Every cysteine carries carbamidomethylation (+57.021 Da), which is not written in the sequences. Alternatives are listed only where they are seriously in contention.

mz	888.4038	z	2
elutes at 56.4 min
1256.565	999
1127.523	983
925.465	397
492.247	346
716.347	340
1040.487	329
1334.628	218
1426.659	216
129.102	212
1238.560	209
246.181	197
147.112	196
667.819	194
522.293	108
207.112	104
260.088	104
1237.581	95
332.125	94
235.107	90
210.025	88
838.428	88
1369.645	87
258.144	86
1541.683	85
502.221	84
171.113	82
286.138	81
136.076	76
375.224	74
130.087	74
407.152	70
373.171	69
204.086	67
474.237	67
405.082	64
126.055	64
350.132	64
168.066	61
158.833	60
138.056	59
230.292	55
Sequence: FSDGLESN[Deamidated]SSTQFEVK (99%)
PTMs: deamidation on N8
Matched intensity: 72%
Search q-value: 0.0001
Labelled peaks: 129.102 [y1-H2O]; 130.087 [y1-NH3]; 147.112 [y1]; 171.113 [int(GL)]; 207.112 [a2]; 235.107 [b2]; 246.181 [y2]; 260.088 [int(SDG)]; 286.138 [int(DGL)]; 332.125 [b3-H2O]; 350.132 [b3]; 373.171 [int(SDGL)]; 375.224 [y3]; 407.152 [b4]; 502.221 [b5-H2O]; 522.293 [y4]; 838.428 [y7]; 925.465 [y8]; 1040.487 [y9]; 1127.523 [y10]; 1238.560 [y11-H2O]; 1256.565 [y11]; 1369.645 [y12]; 1426.659 [y13]; 1541.683 [y14]

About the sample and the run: Biological source: Homo sapiens. Plasma depleted of six abundant proteins (Hu6 affinity cartridge), short SDS-PAGE migration, single band excised, trypsin digestion, label-free LC-MS/MS on Q Exactive HF. The sample: material: depleted plasma; treatment: adalimumab; clinical group: axial spondyloarthritis, non-responder. Digested with trypsin. These spectra were measured on Q Exactive HF.